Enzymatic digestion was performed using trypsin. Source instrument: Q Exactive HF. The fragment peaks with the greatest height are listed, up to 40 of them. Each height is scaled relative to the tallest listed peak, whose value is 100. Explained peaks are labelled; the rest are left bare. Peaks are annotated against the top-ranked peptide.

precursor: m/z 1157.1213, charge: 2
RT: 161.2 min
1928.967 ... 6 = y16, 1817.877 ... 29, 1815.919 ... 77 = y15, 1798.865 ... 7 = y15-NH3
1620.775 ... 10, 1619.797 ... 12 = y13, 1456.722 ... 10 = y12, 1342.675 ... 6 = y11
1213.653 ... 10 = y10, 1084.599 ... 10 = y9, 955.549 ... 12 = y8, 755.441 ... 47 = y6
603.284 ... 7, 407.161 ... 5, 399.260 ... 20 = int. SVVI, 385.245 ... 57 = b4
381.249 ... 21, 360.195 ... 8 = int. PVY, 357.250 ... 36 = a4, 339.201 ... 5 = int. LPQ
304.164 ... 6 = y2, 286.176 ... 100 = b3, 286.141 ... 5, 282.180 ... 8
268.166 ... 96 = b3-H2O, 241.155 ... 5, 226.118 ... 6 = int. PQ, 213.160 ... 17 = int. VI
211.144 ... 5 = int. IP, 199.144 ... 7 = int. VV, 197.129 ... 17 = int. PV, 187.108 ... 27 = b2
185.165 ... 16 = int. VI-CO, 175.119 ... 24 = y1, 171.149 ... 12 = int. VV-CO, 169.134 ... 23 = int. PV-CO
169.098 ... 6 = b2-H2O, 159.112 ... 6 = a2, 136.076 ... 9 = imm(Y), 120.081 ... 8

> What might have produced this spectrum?
- VSVVIPVYNEEESLPQLLER [0.99]

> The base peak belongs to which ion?
Assignment for m/z 286.176: b3, i.e. the first 3 residues (VSV), charge 1+.

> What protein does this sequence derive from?
Undecaprenyl-phosphate 4-deoxy-4-formamido-L-arabinose transferase (arnC, B4ETL6, Proteus mirabilis), residues 10 to 29.

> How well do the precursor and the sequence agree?
That is an error of +0.7 ppm, since the calculated m/z is 1157.1205.